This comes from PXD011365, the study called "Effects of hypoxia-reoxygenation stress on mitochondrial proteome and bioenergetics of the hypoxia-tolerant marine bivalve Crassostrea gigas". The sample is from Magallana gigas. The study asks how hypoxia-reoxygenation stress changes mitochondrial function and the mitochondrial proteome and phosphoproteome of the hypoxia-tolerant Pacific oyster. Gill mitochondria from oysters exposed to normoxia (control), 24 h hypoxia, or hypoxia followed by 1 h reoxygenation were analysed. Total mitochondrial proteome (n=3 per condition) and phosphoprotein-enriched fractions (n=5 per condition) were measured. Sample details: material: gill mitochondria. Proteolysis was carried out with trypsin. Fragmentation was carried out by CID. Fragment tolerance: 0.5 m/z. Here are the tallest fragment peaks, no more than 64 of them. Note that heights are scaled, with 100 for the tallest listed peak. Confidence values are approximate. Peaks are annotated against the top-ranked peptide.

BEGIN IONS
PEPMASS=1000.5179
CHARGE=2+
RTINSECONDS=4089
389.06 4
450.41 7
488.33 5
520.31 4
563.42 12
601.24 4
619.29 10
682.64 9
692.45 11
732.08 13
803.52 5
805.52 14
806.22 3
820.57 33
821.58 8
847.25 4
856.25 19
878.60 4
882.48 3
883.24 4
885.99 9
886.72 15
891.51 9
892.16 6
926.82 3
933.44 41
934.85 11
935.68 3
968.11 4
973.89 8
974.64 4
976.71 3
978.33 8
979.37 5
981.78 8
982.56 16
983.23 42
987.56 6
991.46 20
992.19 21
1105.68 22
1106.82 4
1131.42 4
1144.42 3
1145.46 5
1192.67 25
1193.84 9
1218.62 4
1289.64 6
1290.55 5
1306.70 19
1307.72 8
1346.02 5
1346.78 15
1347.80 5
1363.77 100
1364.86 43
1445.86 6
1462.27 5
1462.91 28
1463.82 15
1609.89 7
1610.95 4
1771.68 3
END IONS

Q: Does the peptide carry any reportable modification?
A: No modification to report.

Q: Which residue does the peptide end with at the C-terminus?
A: R, that is, arginine.

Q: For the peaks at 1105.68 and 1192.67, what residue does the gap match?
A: A difference of 86.99 is observed; it matches serine (S), residue mass 87.03.

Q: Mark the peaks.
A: 450.41: y3, 520.31: b5-H2O, 563.42: y4, 619.29: b6-H2O, 682.64: y12++, 692.45: y5, 732.08: y13++, 803.52: y6-NH3, 805.52: y14++, 820.57: y6, 821.58: y6 13C, 856.25: y15++, 882.48: y16-H2O++, 891.51: y16++, 933.44: y7, 934.85: y17++, 978.33: b10-H2O, 987.56: y8-NH3, 991.46: p-H2O++, 1105.68: y9, 1106.82: y9 13C, 1192.67: y10, 1193.84: y10 13C, 1289.64: y11-NH3, 1290.55: y11-NH3 13C, 1306.70: y11, 1307.72: y11 13C, 1346.78: y12-NH3, 1347.80: y12-NH3 13C, 1363.77: y12, 1364.86: y12 13C, 1445.86: y13-NH3, 1462.91: y13, 1463.82: y13 13C, 1609.89: y14, 1610.95: y14 13C

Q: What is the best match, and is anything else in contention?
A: MSATFVGNSTAIQELFKR
Est. probability: 0.99

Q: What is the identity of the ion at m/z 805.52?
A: The ion observed at m/z 805.52 is y14++. It represents the last 14 residues (FVGNSTAIQELFKR), charge 2+.

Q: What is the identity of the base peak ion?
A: The peak at m/z 1363.77 is assigned to y12, which represents the last 12 residues (GNSTAIQELFKR), charge 1+.

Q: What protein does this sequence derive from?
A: Tubulin beta chain (CGI_10012330, K1R7V7), residues 363 to 380; number of other genes with the same peptide: 3.